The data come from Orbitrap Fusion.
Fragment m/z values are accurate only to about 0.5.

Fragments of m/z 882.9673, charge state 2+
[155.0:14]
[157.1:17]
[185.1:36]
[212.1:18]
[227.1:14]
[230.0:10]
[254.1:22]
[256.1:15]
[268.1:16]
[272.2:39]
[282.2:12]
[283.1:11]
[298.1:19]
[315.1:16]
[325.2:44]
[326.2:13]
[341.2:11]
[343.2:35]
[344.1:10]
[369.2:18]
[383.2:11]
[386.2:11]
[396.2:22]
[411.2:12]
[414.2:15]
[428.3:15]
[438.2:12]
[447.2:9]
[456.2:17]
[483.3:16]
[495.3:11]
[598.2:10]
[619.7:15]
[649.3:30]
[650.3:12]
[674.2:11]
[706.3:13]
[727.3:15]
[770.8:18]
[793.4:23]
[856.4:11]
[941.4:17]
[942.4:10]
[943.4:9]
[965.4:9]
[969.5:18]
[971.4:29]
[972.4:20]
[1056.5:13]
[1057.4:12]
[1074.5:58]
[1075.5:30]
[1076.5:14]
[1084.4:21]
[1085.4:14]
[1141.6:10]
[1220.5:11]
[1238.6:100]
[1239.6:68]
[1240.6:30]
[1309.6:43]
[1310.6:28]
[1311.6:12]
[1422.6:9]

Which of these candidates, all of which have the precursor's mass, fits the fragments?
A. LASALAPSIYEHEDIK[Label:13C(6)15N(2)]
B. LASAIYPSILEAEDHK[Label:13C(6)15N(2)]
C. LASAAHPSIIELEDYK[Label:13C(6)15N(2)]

A
Count the b and y ions that match: 14 for A, 8 for B and 6 for C.

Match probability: 99%
Ions assigned:
y1+	155.0
a2+	157.1
b2+	185.1
b3-H2O+	254.1
y2+	268.1
b3+	272.2
a4+	315.1
b4-H2O+	325.2
b4+	343.2
y3+	383.2
a5+	428.3
b5-H2O+	438.2
b5+	456.2
y4-NH3+	495.3
y10++	619.7
y5+	649.3
y5+ M+1	650.3
y7+	941.4
y7+ M+1	942.4
b10-H2O+	969.5
y9+	1141.6
y10+	1238.6
y10+ M+1	1239.6
y11+	1309.6
y11+ M+1	1310.6
y12+	1422.6